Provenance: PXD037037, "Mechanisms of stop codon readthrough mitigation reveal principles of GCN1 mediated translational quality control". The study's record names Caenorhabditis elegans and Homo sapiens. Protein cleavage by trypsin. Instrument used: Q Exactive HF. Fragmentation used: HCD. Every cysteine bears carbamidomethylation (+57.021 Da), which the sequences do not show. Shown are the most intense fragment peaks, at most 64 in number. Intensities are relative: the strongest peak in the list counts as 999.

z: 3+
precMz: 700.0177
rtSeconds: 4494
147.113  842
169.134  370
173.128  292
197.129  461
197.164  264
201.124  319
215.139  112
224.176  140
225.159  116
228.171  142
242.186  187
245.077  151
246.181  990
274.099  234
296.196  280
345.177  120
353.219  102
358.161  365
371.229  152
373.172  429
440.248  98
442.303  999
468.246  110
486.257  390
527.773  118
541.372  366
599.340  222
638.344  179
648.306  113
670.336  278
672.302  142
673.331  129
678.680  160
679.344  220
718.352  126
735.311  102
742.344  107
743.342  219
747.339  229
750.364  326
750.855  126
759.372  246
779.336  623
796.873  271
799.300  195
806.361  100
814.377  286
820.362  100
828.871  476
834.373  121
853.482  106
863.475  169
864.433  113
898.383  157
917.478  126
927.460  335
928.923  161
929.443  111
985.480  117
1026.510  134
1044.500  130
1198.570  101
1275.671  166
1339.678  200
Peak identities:
- 442.303: y4
- 246.181: y2
- 147.113: y1
- 779.336: b13²⁺
- 828.871: b14²⁺
- 197.129: internal VP
- 486.257: b4
- 169.134: internal VP-CO
- 541.372: y5
- 358.161: internal LED
- 173.128: y3²⁺
- 296.196: internal VPV
- 670.336: y12²⁺
- 759.372: b6
- 599.340: b5
- 1339.678: y12
- 242.186: b2
- 1275.671: y12-CH4SO
- 928.923: y16²⁺
- 678.680: parent-CH4SO³⁺
- 371.229: b3
- 245.077: internal ED
- 228.171: y2-H2O
- 224.176: b2-H2O
- 1044.500: b9
- 917.478: y8
- 527.773: y9²⁺
- 985.480: y17²⁺
- 225.159: b2-NH3
- 648.306: b11²⁺
- 468.246: b4-H2O
- 742.344: b6-NH3
- 853.482: y8-CH4SO
- 353.219: b3-H2O
- 820.362: b14-NH3²⁺
Interpretation: KLEDICPSTHNM[Oxidation]DVPVVK, 99%
Molecular formula: C89H148N24O30S2; Calculated mass: 2097.0235 Da; Share of listed intensity explained: 64%; Cleavages seen: 14 of 17; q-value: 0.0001; Residues the ladder does not order: P7-T9, M12-D13